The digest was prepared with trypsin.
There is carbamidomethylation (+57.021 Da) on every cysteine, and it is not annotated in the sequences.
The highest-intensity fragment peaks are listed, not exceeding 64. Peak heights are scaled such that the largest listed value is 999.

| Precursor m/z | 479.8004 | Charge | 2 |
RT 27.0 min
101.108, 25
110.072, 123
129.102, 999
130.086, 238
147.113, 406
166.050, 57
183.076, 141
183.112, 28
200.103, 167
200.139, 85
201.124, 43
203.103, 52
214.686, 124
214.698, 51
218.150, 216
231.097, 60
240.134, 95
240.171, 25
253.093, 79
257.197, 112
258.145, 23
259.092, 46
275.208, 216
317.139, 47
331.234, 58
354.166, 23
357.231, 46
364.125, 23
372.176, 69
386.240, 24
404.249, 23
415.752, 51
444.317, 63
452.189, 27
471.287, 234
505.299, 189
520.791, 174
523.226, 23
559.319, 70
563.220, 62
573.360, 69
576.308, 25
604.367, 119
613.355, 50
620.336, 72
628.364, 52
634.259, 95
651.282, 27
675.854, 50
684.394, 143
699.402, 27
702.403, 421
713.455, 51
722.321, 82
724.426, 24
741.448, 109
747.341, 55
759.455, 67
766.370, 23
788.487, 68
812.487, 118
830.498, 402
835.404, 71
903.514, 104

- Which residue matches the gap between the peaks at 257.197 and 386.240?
  Spacing 129.043 -> glutamate (E), residue mass 129.043.

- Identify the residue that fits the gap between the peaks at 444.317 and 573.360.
  The spacing comes out at 129.043. That corresponds to glutamate (E), residue mass 129.043.

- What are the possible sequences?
  1. KKEELLAK | firm

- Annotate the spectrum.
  [(101.11, "a1"), (129.10, "y1-H2O"), (130.09, "y1-NH3"), (147.11, "y1"), (200.14, "y2-H2O"), (201.12, "y2-NH3"), (218.15, "y2"), (231.10, "internal EE-CO"), (240.17, "b2-NH3"), (257.20, "b2"), (258.15, "b4++"), (259.09, "internal EE"), (331.23, "y3"), (354.17, "internal EEL-H2O"), (372.18, "internal EEL"), (386.24, "b3"), (415.75, "y7++"), (444.32, "y4"), (471.29, "precursor-NH3++"), (573.36, "y5"), (628.36, "b5"), (684.39, "y6-H2O"), (702.40, "y6"), (713.46, "a6"), (724.43, "b6-NH3"), (741.45, "b6"), (812.49, "b7"), (830.50, "y7")]

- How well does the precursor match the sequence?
  Compared with the calculated m/z (479.8002), the error amounts to +0.4 ppm.

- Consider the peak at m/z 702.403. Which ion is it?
  The ion at m/z 702.403 is y6, corresponding to the last 6 residues (EELLAK), charge 1+.

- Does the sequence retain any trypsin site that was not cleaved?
  Yes, 2: after K1 and K2.

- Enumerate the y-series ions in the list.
  y1, y2, y3, y4, y5, y6 and y7.